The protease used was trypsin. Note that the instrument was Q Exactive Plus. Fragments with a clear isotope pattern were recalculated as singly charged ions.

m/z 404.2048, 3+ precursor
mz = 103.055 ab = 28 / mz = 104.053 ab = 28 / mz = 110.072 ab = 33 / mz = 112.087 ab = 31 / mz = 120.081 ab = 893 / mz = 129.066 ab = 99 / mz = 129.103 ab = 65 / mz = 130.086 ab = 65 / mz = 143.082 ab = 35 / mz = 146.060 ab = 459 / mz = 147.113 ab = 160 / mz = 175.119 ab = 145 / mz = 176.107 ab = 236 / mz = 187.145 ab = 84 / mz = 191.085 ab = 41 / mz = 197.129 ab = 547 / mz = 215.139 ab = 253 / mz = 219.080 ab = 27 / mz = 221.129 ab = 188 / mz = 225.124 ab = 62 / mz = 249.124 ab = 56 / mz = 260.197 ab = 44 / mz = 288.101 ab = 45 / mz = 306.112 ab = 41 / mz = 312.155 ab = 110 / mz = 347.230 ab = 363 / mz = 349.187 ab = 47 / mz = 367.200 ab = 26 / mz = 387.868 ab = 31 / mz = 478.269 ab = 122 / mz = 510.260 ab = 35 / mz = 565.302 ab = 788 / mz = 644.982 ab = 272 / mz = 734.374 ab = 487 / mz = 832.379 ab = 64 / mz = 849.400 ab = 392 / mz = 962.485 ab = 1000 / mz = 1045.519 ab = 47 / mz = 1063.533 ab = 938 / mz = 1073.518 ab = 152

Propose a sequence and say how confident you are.
FTIDC(cam)SGVRR (0.98)

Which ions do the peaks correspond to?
{"y1 +R": 175.12, "y6": 734.37, "y7 +D": 849.40, "y8 +I": 962.49, "y9 +T": 1063.53, "b2 +FT": 249.12, "y7-NH3": 832.38, "y9-H2O": 1045.52, "a2": 221.13, "internal TI-CO": 187.15, "internal TI-H2O": 197.13, "internal TI": 215.14, "immonium R-NH3": 112.09, "immonium F": 120.08}

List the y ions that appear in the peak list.
y1, y6, y7, y8 and y9.

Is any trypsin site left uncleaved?
Uncut after R9; total 1.

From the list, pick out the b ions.
b2.